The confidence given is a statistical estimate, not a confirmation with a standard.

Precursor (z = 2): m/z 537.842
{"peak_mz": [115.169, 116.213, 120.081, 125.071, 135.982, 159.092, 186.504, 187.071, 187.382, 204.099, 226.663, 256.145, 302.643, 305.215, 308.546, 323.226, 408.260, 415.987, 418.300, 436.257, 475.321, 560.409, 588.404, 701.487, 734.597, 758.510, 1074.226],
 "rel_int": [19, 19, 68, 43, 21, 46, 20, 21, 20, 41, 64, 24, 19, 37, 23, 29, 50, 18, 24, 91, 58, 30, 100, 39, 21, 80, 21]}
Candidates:
1) (tmtpro)-LGLLGLAN (very strong, 99%)
Modifications: a TMTpro tag on the N-terminus
Molecular formula: C43[13C]7H88N10[15N]2O13
Theoretical neutral mass: 1073.6769 Da
Matched intensity: 41%
Bond coverage: 6 of 7
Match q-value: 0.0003
Organism: Homo sapiens
Termini: one end was not made by the enzyme
Peak labels:
- b3, 588.404
- b5, 758.510
- b2, 475.321
- y2, 204.099
- b4, 701.487
- cleaved tag, 305.215
- a3, 560.409
- b1, 418.300
- y2-NH3, 187.071

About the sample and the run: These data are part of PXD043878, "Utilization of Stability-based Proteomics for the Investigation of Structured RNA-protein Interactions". The sample derives from Homo sapiens. Conditions of this sample: strain: LNCaP; material: nuclear lysate. The protease used was trypsin. Precursors were fragmented using HCD; instrument: Orbitrap Exploris 480.